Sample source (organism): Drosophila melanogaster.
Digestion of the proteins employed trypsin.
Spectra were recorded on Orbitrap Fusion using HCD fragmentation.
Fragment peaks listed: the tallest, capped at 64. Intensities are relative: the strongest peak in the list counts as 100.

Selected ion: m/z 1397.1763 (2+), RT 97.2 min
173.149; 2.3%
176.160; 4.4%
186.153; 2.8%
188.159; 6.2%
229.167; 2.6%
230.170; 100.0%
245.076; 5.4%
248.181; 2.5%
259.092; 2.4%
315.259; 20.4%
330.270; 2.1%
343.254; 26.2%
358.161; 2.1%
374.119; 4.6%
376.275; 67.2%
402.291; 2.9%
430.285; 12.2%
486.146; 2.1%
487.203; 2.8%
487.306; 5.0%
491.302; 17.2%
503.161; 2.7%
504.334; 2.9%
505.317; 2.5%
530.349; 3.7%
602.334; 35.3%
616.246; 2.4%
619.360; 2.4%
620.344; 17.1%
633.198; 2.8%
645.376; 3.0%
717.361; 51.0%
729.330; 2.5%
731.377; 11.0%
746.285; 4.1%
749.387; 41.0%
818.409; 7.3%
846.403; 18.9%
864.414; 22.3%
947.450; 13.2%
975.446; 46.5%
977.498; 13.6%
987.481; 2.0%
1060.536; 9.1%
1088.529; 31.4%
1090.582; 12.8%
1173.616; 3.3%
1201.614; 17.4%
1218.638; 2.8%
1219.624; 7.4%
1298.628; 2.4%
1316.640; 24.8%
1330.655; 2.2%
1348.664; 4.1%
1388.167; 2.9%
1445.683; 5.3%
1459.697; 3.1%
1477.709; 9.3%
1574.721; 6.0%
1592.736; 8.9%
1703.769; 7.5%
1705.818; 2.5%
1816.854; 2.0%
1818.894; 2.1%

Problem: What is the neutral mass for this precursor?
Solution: The neutral mass is 2792.338 Da, from (m/z − 1.00728) × 2.

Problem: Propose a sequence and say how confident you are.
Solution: (tmt)-ISGDDEELIDEEELLDEEDK(tmt) (0.99)

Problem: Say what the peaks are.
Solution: 230.17 -> intact tag, 376.28 -> y1, 717.36 -> b5, 975.45 -> b7, 749.39 -> y4, 602.33 -> b4, 1088.53 -> b8, 343.25 -> b1, 1316.64 -> b10, 864.41 -> y5, 315.26 -> a1, 846.40 -> b6, 1201.61 -> b9, 491.30 -> y2, 620.34 -> y3, 977.50 -> y6, 947.45 -> a7, 1090.58 -> y7, 430.29 -> b2, 731.38 -> y4-H2O, 1477.71 -> y10, 1060.54 -> a8, 1592.74 -> y11, 1703.77 -> b13, 1219.62 -> y8, 818.41 -> a6, 1574.72 -> b12, 245.08 -> int. DE, 1445.68 -> b11, 487.31 -> b3, 374.12 -> int. DEE, 1348.66 -> y9, 1173.62 -> a9, 1459.70 -> y10-H2O, 1388.17 -> precursor-H2O²⁺, 402.29 -> a2, 487.20 -> int. DEEL, 503.16 -> int. DEEE, 1705.82 -> y12, 259.09 -> int. EE, 1298.63 -> b10-H2O, 1330.66 -> y9-H2O, 1818.89 -> y13, 358.16 -> int. IDE, 1816.85 -> b14

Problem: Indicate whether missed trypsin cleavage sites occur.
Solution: There are none.

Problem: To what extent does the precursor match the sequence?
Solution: The error is 0.0 ppm, given a calculated m/z of 1397.1763.

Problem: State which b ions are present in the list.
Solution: b1, b2, b3, b4, b5, b6, b7, b8, b9, b10, b11, b12, b13 and b14.

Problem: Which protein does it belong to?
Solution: Anamorsin homolog (CIAPIN1, Q9V3Y2), residues 142 to 161.